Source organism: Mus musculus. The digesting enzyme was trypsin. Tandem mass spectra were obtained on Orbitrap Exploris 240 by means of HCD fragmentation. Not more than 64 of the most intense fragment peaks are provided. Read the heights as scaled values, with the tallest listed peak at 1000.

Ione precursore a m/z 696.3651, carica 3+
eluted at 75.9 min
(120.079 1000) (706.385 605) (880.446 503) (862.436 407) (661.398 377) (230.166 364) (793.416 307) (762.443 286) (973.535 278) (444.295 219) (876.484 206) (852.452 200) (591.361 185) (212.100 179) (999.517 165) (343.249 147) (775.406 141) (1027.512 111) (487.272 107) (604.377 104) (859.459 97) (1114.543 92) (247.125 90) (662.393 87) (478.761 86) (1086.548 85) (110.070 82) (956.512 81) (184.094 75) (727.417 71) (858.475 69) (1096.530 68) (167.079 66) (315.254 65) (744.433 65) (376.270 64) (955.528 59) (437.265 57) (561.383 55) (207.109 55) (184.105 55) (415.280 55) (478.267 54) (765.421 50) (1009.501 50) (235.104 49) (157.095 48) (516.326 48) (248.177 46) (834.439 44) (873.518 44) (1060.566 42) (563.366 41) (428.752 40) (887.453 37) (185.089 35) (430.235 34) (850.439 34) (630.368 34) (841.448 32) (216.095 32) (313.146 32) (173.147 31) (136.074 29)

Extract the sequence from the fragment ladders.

Neutral mass 2086.073 Da (precursor m/z 696.3651, 3+).

y series read C-terminus first; origin at water plus a proton (19.018):
y1 376.270: +357.252 = K(+229.16)
y ion 604.377: +228.107 = maybe D + L/I, or E + V, or M + P; order not shown
y ion 661.398: +57.021 = G
y ion 762.443: +101.045 = T
y ion 876.484: +114.041 = N
y ion 973.535: +97.051 = P
y ion 1060.566: +87.031 = S
Going from the last y ion to the whole peptide (MH+): 1026.51 = residues left unassigned

b ions, from the N-terminus, starting at a proton (1.007):
b1 343.249: +342.242 = L/I with the terminal +229.16
b2 444.295: +101.046 = T
b3 591.361: +147.066 = F
b4 706.385: +115.024 = D
b5 793.416: +87.031 = S
b6 880.446: +87.030 = S
b7 1027.512: +147.066 = F
b8 1114.543: +87.031 = S

Partial sequence: [TMT6plex]-LTFDSSFSPNTG{228.107}K[TMT6plex]. Each L may be isoleucine.

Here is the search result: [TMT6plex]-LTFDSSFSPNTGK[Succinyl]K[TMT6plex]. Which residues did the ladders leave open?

The gap of 228.107 is K[Succinyl], calculated 228.111.
Total: 2086.099 Da calculated, 2086.073 Da from the precursor.

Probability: 90%
What each peak is:
m/z 120.079: imm(F)
m/z 706.385: b4
m/z 880.446: b6
m/z 862.436: b6-H2O
m/z 661.398: y3
m/z 230.166: whole tag
m/z 793.416: b5
m/z 762.443: y4
m/z 973.535: y6
m/z 444.295: b2
m/z 876.484: y5
m/z 852.452: a6
m/z 591.361: b3
m/z 212.100: internal PN
m/z 999.517: a7
m/z 343.249: b1
m/z 775.406: b5-H2O
m/z 1027.512: b7
m/z 487.272: y6^2
m/z 604.377: y2
m/z 859.459: y5-NH3
m/z 1114.543: b8
m/z 478.761: y6-NH3^2
m/z 1086.548: a8
m/z 956.512: y6-NH3
m/z 858.475: y5-H2O
m/z 1096.530: b8-H2O
m/z 167.079: internal SP-H2O
m/z 315.254: a1
m/z 744.433: y4-H2O
m/z 376.270: y1
m/z 955.528: y6-H2O
m/z 207.109: internal SF-CO
m/z 184.105: internal PN-CO
m/z 478.267: y6-H2O^2
m/z 765.421: a5
m/z 1009.501: b7-H2O
m/z 235.104: internal SF
m/z 157.095: internal SP-CO
m/z 1060.566: y7
m/z 563.366: a3
m/z 185.089: internal SP
m/z 430.235: y5-NH3^2
m/z 216.095: internal NT
m/z 313.146: internal PNT